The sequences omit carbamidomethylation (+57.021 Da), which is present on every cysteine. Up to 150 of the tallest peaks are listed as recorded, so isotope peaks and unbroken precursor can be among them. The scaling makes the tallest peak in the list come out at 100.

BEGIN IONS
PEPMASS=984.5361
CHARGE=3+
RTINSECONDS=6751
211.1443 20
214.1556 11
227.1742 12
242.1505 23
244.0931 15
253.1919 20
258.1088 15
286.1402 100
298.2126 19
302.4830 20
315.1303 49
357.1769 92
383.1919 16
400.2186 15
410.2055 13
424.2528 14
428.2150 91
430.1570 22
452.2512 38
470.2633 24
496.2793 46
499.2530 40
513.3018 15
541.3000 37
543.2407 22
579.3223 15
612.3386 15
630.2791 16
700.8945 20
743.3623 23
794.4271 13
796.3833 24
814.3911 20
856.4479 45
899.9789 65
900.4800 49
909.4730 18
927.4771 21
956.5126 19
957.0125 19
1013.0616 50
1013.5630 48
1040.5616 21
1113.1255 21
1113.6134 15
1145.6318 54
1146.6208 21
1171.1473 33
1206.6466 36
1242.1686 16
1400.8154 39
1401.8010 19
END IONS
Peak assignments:
m/z 242.1505: int(ALG)
m/z 244.0931: int(GDA)
m/z 258.1088: int(DAA)
m/z 286.1402: int(LGD)
m/z 298.2126: b3
m/z 315.1303: int(GDAA)
m/z 357.1769: int(ALGD)
m/z 452.2512: b5-H2O
m/z 470.2633: b5
m/z 513.3018: a6
m/z 541.3000: b6
m/z 579.3223: y5
m/z 612.3386: b7
m/z 700.8945: y12++
m/z 796.3833: b9-H2O
m/z 814.3911: b9
m/z 899.9789: y16++
m/z 900.4800: y16++ M+1
m/z 909.4730: b10-H2O
m/z 927.4771: b10
m/z 956.5126: y17++
m/z 957.0125: y17++ M+1
m/z 1013.0616: y18++
m/z 1013.5630: y18++ M+1
m/z 1040.5616: b11
m/z 1113.1255: y20++
m/z 1113.6134: b22-H2O++
m/z 1145.6318: y10
m/z 1400.8154: y12
Peptide matches:
#1 IALGDAADSLLLPDADVRPQVLELSGFR	fairly confident
Modifications: none
Calculated monoisotopic mass: 2950.5764 Da
Cleavages seen: 12 of 27

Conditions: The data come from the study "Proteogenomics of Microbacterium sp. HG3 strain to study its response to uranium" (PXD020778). The analysed material came from Microbacterium sp. Proteins were digested with trypsin. The experiment used Q Exactive HF as its mass spectrometer.